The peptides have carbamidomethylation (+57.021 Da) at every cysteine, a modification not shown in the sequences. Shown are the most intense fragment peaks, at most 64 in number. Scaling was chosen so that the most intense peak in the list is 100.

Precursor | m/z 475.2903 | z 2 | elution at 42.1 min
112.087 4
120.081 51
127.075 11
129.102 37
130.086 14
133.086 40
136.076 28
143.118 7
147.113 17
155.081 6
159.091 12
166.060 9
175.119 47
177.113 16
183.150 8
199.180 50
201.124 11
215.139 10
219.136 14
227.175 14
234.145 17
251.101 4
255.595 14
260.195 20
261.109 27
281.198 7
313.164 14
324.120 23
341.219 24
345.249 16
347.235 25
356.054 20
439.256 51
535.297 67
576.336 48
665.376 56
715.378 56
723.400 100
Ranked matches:
- LLFAASLSK, firm, 99%
Modified residues: none
Precursor error: +1.7 ppm
Explained intensity: 35%
Bonds covered: 4 of 8
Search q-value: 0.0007
Species: Chlamydomonas reinhardtii
Measured neutral mass: 948.566 Da
Residues whose order the peaks leave open: A4-L7
Peak labels: y1 +K = 147.113, y2 +S = 234.145, y6 = 576.336, y7 +F = 723.400, b2 +LL = 227.175, y1-H2O = 129.102, y1-NH3 = 130.086, a2 = 199.180, imm. F = 120.081

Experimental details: The biological source of the sample is Chlamydomonas reinhardtii. Conditions of this sample: material: cells, membrane-enriched pellet; treatment: control (UV-B blocked); time: 16 h; medium: High Salt Medium. Enzyme: trypsin. MS/MS acquired on Q Exactive HF.